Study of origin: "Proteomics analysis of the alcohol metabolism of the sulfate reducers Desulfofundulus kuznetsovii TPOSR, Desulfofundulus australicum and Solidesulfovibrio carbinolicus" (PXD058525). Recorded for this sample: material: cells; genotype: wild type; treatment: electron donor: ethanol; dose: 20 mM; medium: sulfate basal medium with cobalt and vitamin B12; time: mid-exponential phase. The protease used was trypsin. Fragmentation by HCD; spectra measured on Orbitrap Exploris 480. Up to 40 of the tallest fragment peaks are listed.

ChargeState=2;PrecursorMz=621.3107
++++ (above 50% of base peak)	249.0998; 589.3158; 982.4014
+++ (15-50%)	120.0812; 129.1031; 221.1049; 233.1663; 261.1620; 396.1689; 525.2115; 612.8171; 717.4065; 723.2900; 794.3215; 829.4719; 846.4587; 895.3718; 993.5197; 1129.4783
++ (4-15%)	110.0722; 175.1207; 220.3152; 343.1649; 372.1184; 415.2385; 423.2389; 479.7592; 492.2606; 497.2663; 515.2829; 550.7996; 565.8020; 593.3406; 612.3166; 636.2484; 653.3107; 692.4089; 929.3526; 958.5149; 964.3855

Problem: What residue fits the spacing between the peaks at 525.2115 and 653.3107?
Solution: It works out to 128.0992, which fits lysine (K) (residue mass 128.0950).

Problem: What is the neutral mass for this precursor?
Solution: 1240.607 Da, calculated as (m/z − 1.00728) × 2.

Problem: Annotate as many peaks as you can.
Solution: y1 +R at 175.1207, y4 +SVM at 492.2606, y5 +P at 589.3158, y6 +K at 717.4065, y7 +E at 846.4587, y8 +F at 993.5197, y8++ at 497.2663, y9++ +H at 565.8020, b2 +(-17.03)-QH at 249.0998, b3 +F at 396.1689, b4 +E at 525.2115, b5 +K at 653.3107, a2 at 221.1049, precursor-H2O++ at 612.3166, imm(H) at 110.0722, imm(F) at 120.0812

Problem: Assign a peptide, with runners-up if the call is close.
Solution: (-17.03)-QHFEKPSVMR, probability 99%
Likely co-fragmented peptide: AAAAEHVAVTFR, 2+, precursor 621.84. Ions: y3 at 423.2389, y5 at 593.3406, y6 at 692.4089, y7 at 829.4719, y8 at 958.5149